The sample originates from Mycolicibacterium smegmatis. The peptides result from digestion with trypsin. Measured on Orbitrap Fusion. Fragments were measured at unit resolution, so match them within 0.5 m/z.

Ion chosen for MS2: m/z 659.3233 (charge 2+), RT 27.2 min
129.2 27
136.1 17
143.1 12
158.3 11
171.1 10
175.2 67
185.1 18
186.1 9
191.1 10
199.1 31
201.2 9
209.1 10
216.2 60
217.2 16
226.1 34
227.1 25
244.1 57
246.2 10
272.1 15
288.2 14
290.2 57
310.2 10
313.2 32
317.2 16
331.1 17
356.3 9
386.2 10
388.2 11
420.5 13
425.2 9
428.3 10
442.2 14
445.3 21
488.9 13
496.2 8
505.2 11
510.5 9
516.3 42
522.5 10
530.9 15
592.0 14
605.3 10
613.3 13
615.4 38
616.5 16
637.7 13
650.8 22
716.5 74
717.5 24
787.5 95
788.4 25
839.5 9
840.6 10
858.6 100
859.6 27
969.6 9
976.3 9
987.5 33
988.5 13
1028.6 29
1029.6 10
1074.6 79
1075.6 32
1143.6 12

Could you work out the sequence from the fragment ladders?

Converting the precursor at m/z 659.3233 (2+) to neutral mass gives 1316.632 Da.

y ions read from the C-terminal end; the starting point is water plus a proton (19.018):
y1 175.2: +156.2 = R
y2 246.2: +71.0 = A
y3 317.2: +71.0 = A
y4 445.3: +128.1 = K/Q
y5 516.3: +71.0 = A
y6 615.4: +99.1 = V
y7 716.5: +101.1 = T
y8 787.5: +71.0 = A
y9 858.6: +71.1 = A
y10 987.5: +128.9 = E
y11 1074.6: +87.1 = S
Difference between MH+ and the last y ion: 243.0 = perhaps D + K/Q, or E + N, or G + W, or R + S (order unknown)

From a start of one proton (1.007), the b ions read from the N-terminal end:
b2 244.1: +243.1 = perhaps D + K/Q, or E + N, or G + W, or R + S (order unknown)
b3 331.1: +87.0 = S
b ion 1143.6: +812.5 = a stretch that the mass alone does not identify
The gap from the last b ion to the whole peptide (MH+, less water) is 156.0, which corresponds to R

So far the sequence reads [gap 243.1]SEAATVA(K/Q)AAR, with masses in place of the unread parts.

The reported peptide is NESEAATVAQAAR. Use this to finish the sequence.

243.1 Da is NE, whose residues add up to 243.086.
The whole peptide comes to 1316.632 Da, against 1316.632 measured.

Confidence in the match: 99%
Marked peaks: 175.2 [y(1)], 216.2 [a(2)], 226.1 [b(2)-H2O], 244.1 [b(2)], 246.2 [y(2)], 313.2 [b(3)-H2O], 317.2 [y(3)], 331.1 [b(3)], 428.3 [y(4)-NH3], 442.2 [b(4)-H2O], 445.3 [y(4)], 516.3 [y(5)], 615.4 [y(6)], 616.5 [y(6) M+1], 716.5 [y(7)], 717.5 [y(7) M+1], 787.5 [y(8)], 788.4 [y(8) M+1], 858.6 [y(9)], 859.6 [y(9) M+1], 987.5 [y(10)], 988.5 [y(10) M+1], 1074.6 [y(11)], 1075.6 [y(11) M+1], 1143.6 [b(12)]